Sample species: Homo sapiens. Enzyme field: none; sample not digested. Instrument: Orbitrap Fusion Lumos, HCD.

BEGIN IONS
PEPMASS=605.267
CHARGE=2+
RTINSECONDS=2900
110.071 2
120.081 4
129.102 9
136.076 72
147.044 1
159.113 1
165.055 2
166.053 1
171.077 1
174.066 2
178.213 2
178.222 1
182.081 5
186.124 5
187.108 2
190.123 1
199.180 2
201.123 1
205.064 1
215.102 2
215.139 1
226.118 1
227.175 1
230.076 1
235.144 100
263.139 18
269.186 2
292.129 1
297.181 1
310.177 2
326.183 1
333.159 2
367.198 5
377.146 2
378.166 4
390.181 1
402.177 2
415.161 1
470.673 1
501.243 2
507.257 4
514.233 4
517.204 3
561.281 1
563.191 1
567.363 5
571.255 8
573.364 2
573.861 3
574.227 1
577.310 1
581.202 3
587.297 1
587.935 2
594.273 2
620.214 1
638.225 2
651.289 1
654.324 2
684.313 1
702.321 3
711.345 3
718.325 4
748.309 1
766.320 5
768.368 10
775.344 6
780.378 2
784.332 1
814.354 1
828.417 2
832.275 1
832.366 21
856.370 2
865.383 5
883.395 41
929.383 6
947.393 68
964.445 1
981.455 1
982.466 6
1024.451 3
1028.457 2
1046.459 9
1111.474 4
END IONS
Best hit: YVDGGFGM[+15.9949]GKY, 0.99
Modified residues: oxidation on M8; Bonds covered: 10 of 10; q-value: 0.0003; Protein match: Amine oxidase [copper-containing] 3 (AOC3, Q16853); Location: 384-394; Measured neutral mass: 1208.519 Da; Order taken from the database: none
What each peak is:
m/z 182.081: y1+
m/z 310.177: y2+
m/z 367.198: y3+
m/z 514.233: y4+
m/z 571.255: y5+
m/z 718.325: y6+
m/z 775.344: y7+
m/z 832.366: y8+
m/z 947.393: y9+
m/z 1046.459: y10+
m/z 263.139: b2+
m/z 378.166: b3+
m/z 1028.457: b10+
m/z 507.257: y5-CH4SO+
m/z 654.324: y6-CH4SO+
m/z 711.345: y7-CH4SO+
m/z 768.368: y8-CH4SO+
m/z 883.395: y9-CH4SO+
m/z 929.383: y9-H2O+
m/z 982.466: y10-CH4SO+
m/z 235.144: a2+
m/z 186.124: internal GK
m/z 187.108: internal VD-CO
m/z 205.064: internal GM[+15.9949]
m/z 215.102: internal VD
m/z 230.076: internal DGG
m/z 333.159: internal M[+15.9949]GK
m/z 377.146: internal DGGF
m/z 390.181: internal GM[+15.9949]GK
m/z 120.081: immonium F
m/z 136.076: immonium Y